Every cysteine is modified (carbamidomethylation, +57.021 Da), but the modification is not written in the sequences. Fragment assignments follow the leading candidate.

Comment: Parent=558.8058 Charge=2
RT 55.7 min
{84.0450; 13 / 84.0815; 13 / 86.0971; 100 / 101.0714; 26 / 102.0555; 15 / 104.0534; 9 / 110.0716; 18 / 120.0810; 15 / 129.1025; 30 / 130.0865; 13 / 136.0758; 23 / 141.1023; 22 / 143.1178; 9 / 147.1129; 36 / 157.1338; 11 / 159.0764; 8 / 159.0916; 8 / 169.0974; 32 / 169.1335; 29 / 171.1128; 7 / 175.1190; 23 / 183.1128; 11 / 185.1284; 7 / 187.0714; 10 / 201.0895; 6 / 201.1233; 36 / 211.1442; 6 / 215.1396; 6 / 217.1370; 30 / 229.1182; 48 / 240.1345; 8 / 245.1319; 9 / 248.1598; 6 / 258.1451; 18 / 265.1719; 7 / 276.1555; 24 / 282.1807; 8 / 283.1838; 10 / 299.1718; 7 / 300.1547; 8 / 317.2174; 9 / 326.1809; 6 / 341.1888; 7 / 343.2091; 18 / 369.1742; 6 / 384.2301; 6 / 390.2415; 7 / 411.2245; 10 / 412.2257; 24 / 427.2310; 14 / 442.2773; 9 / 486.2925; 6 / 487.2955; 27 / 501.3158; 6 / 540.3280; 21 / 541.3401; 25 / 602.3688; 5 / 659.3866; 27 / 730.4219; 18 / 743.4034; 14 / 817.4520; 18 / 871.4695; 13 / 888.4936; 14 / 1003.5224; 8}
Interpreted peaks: 175.1190 (y1 +R); 501.3158 (y5); 602.3688 (y6 +T); 659.3866 (y7 +G); 730.4219 (y8 +A); 817.4520 (y9 +S); 888.4936 (y10 +A); 1003.5224 (y11 +D); 229.1182 (b2 +LD); 300.1547 (b3 +A); 871.4695 (y10-NH3); 369.1742 (b4-H2O); 201.1233 (a2); 86.0971 (L/I immonium)
Hits: {"LDASAGTAAAIR": 0.99}
Modifications: none | Theoretical neutral mass: 1115.5935 Da | Error: +3.2 ppm | Explained intensity: 32% | Backbone bonds with an ion: 8 of 11 | Species: Caenorhabditis elegans | Stretches of unproven order: A8-I11

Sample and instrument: Species in the dataset: Caenorhabditis elegans and Homo sapiens. Proteolysis was carried out with trypsin. Fragmentation: HCD; instrument: Q Exactive HF.